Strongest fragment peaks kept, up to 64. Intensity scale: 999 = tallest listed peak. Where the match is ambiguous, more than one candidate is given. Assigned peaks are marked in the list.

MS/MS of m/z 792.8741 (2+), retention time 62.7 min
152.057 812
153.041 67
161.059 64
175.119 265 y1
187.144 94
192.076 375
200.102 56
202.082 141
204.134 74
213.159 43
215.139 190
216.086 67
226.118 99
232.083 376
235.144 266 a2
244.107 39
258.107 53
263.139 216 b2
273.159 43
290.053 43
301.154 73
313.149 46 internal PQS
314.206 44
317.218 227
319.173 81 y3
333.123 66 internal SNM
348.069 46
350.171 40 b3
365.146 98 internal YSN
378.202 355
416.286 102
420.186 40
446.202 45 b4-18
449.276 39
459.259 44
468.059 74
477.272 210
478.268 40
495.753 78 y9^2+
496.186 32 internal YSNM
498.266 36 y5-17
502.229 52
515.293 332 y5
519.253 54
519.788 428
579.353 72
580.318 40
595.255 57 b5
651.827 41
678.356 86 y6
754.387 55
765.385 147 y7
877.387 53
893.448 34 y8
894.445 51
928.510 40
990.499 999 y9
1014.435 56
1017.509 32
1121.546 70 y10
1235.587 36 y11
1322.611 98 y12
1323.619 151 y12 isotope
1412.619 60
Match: VYSNMPQSYPVSGR
Probability: 99%
Chemical formula: C69H105N19O22S | Calculated monoisotopic mass: 1583.7402 Da | Mass error: -4.1 ppm | Cleavages seen: 10 of 13 | Protein: GAF domain-containing protein (SPO3802, Q5LLW9) | Species: Ruegeria pomeroyi | Neutral mass: 1583.734 Da

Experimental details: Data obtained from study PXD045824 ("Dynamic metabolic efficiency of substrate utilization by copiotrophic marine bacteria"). Organisms in this study: Alteromonas macleodii and Ruegeria pomeroyi DSS-3. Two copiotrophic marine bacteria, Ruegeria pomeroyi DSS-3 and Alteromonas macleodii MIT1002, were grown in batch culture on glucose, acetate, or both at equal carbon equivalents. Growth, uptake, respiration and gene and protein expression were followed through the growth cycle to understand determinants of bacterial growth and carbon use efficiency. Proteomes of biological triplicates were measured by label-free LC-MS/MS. Sample details: strain: DSS-3; material: cells; medium: glucose + acetate. Enzyme used for proteolysis: trypsin. Acquisition was done on Orbitrap Fusion.